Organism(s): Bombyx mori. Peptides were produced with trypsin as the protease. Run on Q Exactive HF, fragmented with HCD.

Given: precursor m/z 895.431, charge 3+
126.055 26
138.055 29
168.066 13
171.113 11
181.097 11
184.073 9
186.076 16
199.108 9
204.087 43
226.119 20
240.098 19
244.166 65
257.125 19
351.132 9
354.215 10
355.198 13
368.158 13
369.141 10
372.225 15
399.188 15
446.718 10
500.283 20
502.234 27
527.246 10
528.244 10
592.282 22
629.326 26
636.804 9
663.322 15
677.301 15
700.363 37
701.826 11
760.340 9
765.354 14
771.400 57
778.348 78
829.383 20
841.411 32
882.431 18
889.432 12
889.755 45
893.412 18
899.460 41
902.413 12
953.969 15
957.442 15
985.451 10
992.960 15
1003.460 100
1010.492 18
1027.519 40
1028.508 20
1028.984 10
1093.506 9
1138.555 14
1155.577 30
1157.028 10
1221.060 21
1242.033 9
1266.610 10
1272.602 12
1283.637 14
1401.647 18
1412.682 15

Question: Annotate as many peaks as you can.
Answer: a2 171.11, b2-H2O 181.10, b2 199.11, internal PQ 226.12, y2 244.17, internal QQ 257.13, y3-H2O 354.22, y3-NH3 355.20, y3 372.23, internal PTAE 399.19, y4 500.28, b9²⁺ 502.23, internal PTAEQ 527.25, b5 592.28, y5 629.33, b12²⁺ 636.80, b6 663.32, internal PQQHAD 677.30, y6 700.36, b7-H2O 760.34, b14²⁺ 765.35, y7 771.40, b7 778.35, b15²⁺ 829.38, y15²⁺ 841.41, y8-NH3 882.43, precursor-H2O³⁺ 889.43, precursor-NH3³⁺ 889.76, b16²⁺ 893.41, y8 899.46, y17²⁺ 953.97, b17²⁺ 957.44, b9-H2O 985.45, b18²⁺ 992.96, b9 1003.46, y9-NH3 1010.49, y9 1027.52, y10-NH3 1138.56, y10 1155.58, b21²⁺ 1157.03, b22²⁺ 1221.06, y11-NH3 1266.61, b12 1272.60, y11 1283.64, b13 1401.65, y12 1412.68

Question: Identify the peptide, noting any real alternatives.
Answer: TPQQHADPQPTAEQQQQAAEQQPK (99%)

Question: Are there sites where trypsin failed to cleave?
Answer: Zero.

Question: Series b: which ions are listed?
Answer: b2, b5, b6, b7, b9, b12, b13, b14, b15, b16, b17, b18, b21 and b22.